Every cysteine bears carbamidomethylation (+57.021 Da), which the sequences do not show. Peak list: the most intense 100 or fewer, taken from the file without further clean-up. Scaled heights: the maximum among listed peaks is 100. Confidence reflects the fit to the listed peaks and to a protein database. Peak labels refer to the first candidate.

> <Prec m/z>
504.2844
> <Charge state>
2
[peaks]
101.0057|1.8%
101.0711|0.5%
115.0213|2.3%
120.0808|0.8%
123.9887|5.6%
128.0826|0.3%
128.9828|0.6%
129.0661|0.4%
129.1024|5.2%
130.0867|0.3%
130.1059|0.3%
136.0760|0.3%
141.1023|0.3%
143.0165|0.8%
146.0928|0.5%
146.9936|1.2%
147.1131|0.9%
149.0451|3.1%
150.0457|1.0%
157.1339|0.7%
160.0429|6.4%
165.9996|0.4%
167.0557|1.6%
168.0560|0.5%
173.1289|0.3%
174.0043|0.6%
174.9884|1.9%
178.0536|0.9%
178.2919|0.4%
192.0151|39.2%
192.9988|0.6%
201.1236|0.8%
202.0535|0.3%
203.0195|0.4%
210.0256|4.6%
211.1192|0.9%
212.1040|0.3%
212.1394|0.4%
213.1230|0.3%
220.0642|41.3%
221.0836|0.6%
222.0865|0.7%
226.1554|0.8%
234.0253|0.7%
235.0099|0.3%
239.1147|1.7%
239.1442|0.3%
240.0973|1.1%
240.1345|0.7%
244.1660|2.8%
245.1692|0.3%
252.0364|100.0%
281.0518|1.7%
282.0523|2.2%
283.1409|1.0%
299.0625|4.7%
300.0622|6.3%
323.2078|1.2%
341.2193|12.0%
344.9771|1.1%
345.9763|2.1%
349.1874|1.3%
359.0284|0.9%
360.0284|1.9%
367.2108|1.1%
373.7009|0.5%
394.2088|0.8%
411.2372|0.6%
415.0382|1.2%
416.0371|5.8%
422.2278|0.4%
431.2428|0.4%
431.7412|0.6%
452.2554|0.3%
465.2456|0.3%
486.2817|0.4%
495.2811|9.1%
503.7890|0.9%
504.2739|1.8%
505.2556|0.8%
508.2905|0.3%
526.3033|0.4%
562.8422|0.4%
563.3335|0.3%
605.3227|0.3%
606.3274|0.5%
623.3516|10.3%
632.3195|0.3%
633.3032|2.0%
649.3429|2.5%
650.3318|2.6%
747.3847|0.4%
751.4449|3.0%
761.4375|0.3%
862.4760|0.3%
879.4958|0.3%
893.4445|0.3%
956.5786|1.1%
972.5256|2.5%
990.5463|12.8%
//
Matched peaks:
- 147.11: y1 +K
- 244.17: y2 +P
- 341.22: y3 +P
- 526.30: y5 +GQ
- 623.35: y6 +P
- 751.44: y7 +K
- 879.50: y8 +Q
- 129.10: y1-H2O
- 130.09: y1-NH3
- 226.16: y2-H2O
- 323.21: y3-H2O
- 452.26: y4-NH3
- 606.33: y6-NH3
- 862.48: y8-NH3
- 431.74: y8-NH3²⁺
- 239.11: b2-H2O
- 240.10: b2-NH3
- 367.21: b3-H2O
- 465.25: b4-NH3
- 649.34: b6-H2O
- 650.33: b6-NH3
- 747.38: b7-NH3
- 373.70: b7-H2O²⁺
- 422.23: b8-H2O²⁺
- 101.07: a1
- 495.28: precursor-H2O²⁺
- 130.11: y1-H2O M+1
- 245.17: y2 M+1
Rank 1: QQKPGQPPK
Reliability: strong
Modifications: none
Explained intensity: 18%
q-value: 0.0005
Specificity: one end was not made by the enzyme
Order not fixed by the main ion series: G5-Q6

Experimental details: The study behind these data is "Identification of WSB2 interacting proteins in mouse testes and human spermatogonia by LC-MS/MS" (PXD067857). The study's record names Homo sapiens and Mus musculus. Recorded for this sample: material: spermatogonia cell line lysate; treatment: anti-WSB2 pull-down. The proteins had been digested by trypsin. The data come from Orbitrap Fusion Lumos. Multiply charged fragments may be listed at their singly charged m/z, since the data were charge-deconvoluted.